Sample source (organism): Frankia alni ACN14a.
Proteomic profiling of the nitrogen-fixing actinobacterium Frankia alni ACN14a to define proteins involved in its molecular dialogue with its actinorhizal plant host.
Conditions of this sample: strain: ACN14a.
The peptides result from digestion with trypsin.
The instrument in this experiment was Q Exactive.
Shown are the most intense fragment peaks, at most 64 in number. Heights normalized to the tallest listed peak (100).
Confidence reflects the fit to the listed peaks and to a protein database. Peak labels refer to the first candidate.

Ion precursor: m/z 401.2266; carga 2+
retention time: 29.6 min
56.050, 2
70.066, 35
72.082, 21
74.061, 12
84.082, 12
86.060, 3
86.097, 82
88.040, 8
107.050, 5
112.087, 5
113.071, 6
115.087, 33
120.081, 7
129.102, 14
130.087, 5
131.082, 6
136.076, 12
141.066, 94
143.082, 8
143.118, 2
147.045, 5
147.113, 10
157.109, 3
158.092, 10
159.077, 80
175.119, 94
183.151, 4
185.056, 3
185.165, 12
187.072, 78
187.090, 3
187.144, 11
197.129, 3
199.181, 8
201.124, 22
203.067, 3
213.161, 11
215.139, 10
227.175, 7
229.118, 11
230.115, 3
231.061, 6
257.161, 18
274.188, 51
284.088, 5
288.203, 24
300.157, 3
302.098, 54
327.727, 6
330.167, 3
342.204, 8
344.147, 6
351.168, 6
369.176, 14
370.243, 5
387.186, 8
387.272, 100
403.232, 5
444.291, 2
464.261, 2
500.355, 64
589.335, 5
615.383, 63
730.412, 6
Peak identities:
175.119	y(1) +R
274.188	y(2) +V
387.272	y(3) +I
500.355	y(4) +L
615.383	y(5) +D
730.412	y(6) +D
187.072	b(2) +AD
302.098	b(3) +D
157.109	y(1)-H2O
158.092	y(1)-NH3
257.161	y(2)-NH3
370.243	y(3)-NH3
284.088	b(3)-H2O
159.077	a(2)
185.165	internal IV-CO
199.181	internal LI-CO
201.124	internal DL-CO
203.067	internal DD-CO
213.161	internal IV
227.175	internal LI
229.118	internal DL
231.061	internal DD
342.204	internal DLI
344.147	internal DDL
72.082	imm. V
86.097	imm. L/I
88.040	imm. D
112.087	imm. R-NH3
Leading candidate: ADDLIVR
Match confidence: 0.99
Mods: none
Calculated monoisotopic mass: 800.4392 Da
Share of listed intensity explained: 69%
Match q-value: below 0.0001
Protein: Beta-ketoadipyl CoA thiolase with thiolase-like domain (FRAAL2097, Q0RNY9)
Location: 23-29
Organism: Frankia alni
Observed mass: 800.439 Da
Order taken from the database: none